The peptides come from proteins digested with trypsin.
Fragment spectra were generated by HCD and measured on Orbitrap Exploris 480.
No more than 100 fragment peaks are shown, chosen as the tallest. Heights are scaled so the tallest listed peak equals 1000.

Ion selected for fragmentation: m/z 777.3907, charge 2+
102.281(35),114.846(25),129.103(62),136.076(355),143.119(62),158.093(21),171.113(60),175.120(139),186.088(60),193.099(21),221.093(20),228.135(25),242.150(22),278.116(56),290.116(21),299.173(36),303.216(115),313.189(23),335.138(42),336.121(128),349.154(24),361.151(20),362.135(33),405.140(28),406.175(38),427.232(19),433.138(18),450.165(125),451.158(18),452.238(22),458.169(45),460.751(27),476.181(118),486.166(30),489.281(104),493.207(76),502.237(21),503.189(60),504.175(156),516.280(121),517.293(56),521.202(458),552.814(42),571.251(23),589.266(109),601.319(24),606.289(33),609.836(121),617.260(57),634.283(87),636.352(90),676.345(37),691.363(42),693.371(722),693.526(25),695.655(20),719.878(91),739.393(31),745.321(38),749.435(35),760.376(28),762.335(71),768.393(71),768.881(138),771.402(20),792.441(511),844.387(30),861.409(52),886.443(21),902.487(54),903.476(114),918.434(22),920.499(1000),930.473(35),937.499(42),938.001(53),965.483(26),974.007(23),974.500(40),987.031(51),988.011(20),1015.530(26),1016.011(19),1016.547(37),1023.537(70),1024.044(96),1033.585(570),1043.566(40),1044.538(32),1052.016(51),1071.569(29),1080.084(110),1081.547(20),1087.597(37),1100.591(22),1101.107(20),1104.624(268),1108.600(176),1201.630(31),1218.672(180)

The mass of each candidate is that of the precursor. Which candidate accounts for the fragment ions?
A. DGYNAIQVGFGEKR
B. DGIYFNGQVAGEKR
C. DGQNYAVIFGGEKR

Answer: A
Matching b and y ions: 22 for A, 5 for B and 7 for C.

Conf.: confident
Identified fragments:
| m/z | ion |
|---|---|
| 136.08 | imm. Y |
| 158.09 | y(1)-NH3 |
| 175.12 | y(1) |
| 186.09 | int. NA |
| 193.10 | int. GY-CO |
| 221.09 | int. GY |
| 228.14 | int. QV |
| 242.15 | int. IQ |
| 278.12 | int. YN |
| 299.17 | int. NAI |
| 303.22 | y(2) |
| 313.19 | int. AIQ |
| 335.14 | int. GYN |
| 336.12 | b(3) |
| 349.15 | int. YNA |
| 406.18 | int. GYNA |
| 427.23 | int. NAIQ |
| 433.14 | b(4)-NH3 |
| 450.17 | b(4) |
| 452.24 | y(8)-NH3^2 |
| 460.75 | y(8)^2 |
| 489.28 | y(4) |
| 493.21 | a(5) |
| 503.19 | b(5)-H2O |
| 504.18 | b(5)-NH3 |
| 517.29 | y(9)^2 |
| 521.20 | b(5) |
| 552.81 | y(10)^2 |
| 601.32 | y(11)-NH3^2 |
| 606.29 | a(6) |
| 609.84 | y(11)^2 |
| 617.26 | b(6)-NH3 |
| 634.28 | b(6) |
| 636.35 | y(5) |
| 676.35 | y(6)-NH3 |
| 691.36 | y(12)^2 |
| 693.37 | y(6) |
| 719.88 | y(13)^2 |
| 745.32 | b(7)-NH3 |
| 768.39 | precursor-H2O^2 |
| 768.88 | precursor-NH3^2 |
| 792.44 | y(7) |
| 844.39 | b(8)-NH3 |
| 861.41 | b(8) |
| 902.49 | y(8)-H2O |
| 903.48 | y(8)-NH3 |
| 918.43 | b(9) |
| 920.50 | y(8) |
| 1033.59 | y(9) |
| 1087.60 | y(10)-NH3 |
| 1104.62 | y(10) |
| 1201.63 | y(11)-NH3 |
| 1218.67 | y(11) |